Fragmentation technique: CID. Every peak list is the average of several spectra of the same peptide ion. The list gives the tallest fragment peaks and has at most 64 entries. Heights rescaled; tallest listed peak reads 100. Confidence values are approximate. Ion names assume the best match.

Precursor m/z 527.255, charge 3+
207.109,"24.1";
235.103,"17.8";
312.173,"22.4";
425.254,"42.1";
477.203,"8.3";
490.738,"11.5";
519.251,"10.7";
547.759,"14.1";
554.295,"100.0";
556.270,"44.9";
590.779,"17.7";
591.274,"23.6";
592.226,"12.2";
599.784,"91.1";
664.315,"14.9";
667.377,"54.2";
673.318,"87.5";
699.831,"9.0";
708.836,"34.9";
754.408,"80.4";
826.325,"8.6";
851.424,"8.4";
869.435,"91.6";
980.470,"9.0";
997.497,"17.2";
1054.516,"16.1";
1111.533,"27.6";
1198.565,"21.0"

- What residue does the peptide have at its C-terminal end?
  Arginine, symbol R.

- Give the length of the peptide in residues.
  The peptide is 14 residues long.

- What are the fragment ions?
  y2: 312.173
y3: 425.254
y4: 554.295
y5: 667.377
y6: 754.408
y7: 869.435
y8: 997.497
y9: 1054.516
y10: 1111.533
y10 2+: 556.270
y11: 1198.565
y11 2+: 599.784
y12 2+: 673.318
y13 2+: 708.836
b2: 235.103
b8: 826.325
y7-H2O: 851.424
y8-NH3: 980.470
y8-NH3 2+: 490.738
y9-NH3 2+: 519.251
y10-NH3 2+: 547.759
y11-H2O 2+: 590.779
y11-NH3 2+: 591.274
y12-H2O 2+: 664.315
y13-H2O 2+: 699.831
a2: 207.109

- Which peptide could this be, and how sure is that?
  YAFSGGQDSIELHR
Reliability: 0.99

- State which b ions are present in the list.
  b2 and b8.